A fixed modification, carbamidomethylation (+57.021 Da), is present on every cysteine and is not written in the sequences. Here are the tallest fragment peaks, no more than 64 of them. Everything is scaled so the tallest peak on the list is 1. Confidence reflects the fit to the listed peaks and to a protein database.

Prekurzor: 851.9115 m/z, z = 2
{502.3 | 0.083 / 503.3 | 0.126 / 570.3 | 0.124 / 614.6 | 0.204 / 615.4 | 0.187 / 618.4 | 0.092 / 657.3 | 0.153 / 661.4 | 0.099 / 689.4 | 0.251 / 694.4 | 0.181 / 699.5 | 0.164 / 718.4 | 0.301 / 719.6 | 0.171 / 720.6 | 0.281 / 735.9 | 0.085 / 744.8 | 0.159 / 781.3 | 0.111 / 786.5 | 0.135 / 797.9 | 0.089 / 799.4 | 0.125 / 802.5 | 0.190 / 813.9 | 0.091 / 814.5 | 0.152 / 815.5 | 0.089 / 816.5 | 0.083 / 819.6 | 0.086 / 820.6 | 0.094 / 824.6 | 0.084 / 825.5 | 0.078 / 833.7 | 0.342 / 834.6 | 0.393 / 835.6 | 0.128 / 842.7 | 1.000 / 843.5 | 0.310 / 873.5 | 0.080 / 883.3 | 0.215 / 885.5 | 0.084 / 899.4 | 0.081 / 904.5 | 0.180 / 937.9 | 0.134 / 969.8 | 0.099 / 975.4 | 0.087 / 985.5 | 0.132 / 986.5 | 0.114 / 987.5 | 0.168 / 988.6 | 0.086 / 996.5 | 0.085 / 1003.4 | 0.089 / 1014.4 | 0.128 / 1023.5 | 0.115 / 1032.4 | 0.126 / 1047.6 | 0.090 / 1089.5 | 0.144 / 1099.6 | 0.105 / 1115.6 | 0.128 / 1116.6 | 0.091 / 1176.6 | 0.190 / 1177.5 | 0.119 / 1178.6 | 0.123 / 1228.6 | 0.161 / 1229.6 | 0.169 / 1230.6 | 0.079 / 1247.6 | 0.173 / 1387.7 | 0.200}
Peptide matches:
1. ELNVASGGAWGGTNVDR 0.99
PTMs: none
Molecular formula: C71H111N23O26
Calculated monoisotopic mass: 1701.8071 Da
Intensity explained: 31%
Backbone bonds with an ion: 10 of 16
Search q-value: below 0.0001
Precursor neutral mass: 1701.808 Da
Labelled peaks:
ion	m/z
y4	503.3
y6	661.4
y7	718.4
y7+i	719.6
b9	799.4
precursor-H2O²⁺	842.7
y8	904.5
y9	975.4
b10	985.5
y10	1032.4
y11	1089.5
b12	1099.6
y12	1176.6
y12+i	1177.5
y13	1247.6

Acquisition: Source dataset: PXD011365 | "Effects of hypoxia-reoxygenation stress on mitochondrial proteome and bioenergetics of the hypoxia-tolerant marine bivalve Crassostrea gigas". The sample was prepared from Magallana gigas. The sample: material: gill mitochondria; extract: phosphoprotein-enriched mitochondrial proteins. The proteins underwent trypsin digestion. Fragment tolerance: 0.5 m/z.